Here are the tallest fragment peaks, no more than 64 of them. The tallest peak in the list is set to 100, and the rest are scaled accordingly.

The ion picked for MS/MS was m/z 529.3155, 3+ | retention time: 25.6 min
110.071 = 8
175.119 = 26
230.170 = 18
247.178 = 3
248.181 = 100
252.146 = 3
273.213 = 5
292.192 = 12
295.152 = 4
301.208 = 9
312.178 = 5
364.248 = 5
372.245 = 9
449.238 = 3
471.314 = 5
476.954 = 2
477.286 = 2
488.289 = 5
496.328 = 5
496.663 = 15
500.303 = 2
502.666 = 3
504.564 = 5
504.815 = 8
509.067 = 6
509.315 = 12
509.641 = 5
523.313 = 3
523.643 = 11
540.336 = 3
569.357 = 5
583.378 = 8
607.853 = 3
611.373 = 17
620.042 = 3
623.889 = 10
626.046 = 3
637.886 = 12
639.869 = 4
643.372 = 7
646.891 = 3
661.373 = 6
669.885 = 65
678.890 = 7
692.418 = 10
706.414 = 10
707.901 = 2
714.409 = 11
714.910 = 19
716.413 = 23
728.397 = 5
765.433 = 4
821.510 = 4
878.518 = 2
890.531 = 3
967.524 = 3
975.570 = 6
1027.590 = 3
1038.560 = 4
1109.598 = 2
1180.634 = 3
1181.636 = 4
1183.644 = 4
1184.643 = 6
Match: [TMT6plex]-AAGS[Dehydrated]LPGTYILRR
Estimated confidence: high
Next best: none
Chemical formula: C69[13C]4H121N20[15N]O18; Theoretical neutral mass: 1584.9303 Da; Share of listed intensity explained: 25%; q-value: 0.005; From protein: Tyrosine-protein kinase JAK3 (Jak3, Q62137); Organism: Mus musculus; Measured neutral mass: 1584.925 Da; Order not fixed by the main ion series: G3-L5, T8-R12
Fragment annotation:
175.119 y1
230.170 tag ion
273.213 a1
301.208 b1
372.245 b2
488.289 y8 2+
523.313 prec-H2O 3+
523.643 prec-NH3 3+
583.378 a5
607.853 y11 2+
611.373 b5
643.372 y12 2+
706.414 b12 2+
765.433 b7
821.510 y6
878.518 y7
975.570 y8

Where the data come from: Source species: Mus musculus. For digestion, trypsin was used. Recorded on Orbitrap Fusion Lumos.